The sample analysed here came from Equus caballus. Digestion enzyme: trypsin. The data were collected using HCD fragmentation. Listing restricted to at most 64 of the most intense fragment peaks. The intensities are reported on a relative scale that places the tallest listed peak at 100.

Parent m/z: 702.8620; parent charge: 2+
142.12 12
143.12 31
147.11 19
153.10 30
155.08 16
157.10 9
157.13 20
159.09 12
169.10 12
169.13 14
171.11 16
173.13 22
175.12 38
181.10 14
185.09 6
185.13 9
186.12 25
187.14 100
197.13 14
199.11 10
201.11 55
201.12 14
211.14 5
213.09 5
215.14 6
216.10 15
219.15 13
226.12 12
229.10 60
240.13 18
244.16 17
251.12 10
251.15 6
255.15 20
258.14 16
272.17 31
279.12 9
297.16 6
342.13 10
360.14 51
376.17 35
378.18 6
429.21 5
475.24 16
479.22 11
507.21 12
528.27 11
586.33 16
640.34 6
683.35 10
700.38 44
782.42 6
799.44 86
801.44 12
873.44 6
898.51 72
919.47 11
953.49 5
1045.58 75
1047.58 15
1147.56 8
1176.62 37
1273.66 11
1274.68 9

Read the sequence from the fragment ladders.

The neutral mass of the precursor (m/z 702.8620, 2+) is 1403.709 Da.

Here is the y series, read from the C-terminus and starting from water plus a proton (19.018):
y1 175.12: +156.10 = R
y2 272.17: +97.05 = P
y ion 586.33: +314.16 = a gap that may be K + W (this step gives no order)
y ion 700.38: +114.05 = N
y ion 799.44: +99.06 = V
y ion 898.51: +99.07 = V
y ion 1045.58: +147.07 = F
y ion 1176.62: +131.04 = M
y ion 1273.66: +97.04 = P
Delta mass, final y ion to intact peptide (MH+): 131.06 = M

We read the b series from the N-terminus, starting from a proton (1.007):
b2 229.10: +228.09 = a gap that may be D + L/I, or E + V, or M + P, or N + N (this step gives no order)
b3 360.14: +131.04 = M
b4 507.21: +147.07 = F

Sequence with mass gaps: MPMFVVN<314.16>PR.

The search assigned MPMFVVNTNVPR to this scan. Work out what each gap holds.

314.16 Da is TNV, whose residues add up to 314.159.
Its calculated mass is 1403.705 Da, and the precursor gives 1403.709.

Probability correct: 99%
Annotation: 169.13: int. VP-CO, 175.12: y1, 197.13: int. VP, 201.11: a2, 216.10: int. NT, 229.10: b2, 251.12: int. MF-CO, 255.15: y2-NH3, 272.17: y2, 279.12: int. MF, 342.13: b3-H2O, 360.14: b3, 376.17: int. PMF, 378.18: int. MFV, 429.21: int. VNTN, 475.24: int. PMFV, 479.22: a4, 507.21: b4, 586.33: y5, 683.35: y6-NH3, 700.38: y6, 782.42: y7-NH3, 799.44: y7, 898.51: y8, 1045.58: y9, 1176.62: y10, 1273.66: y11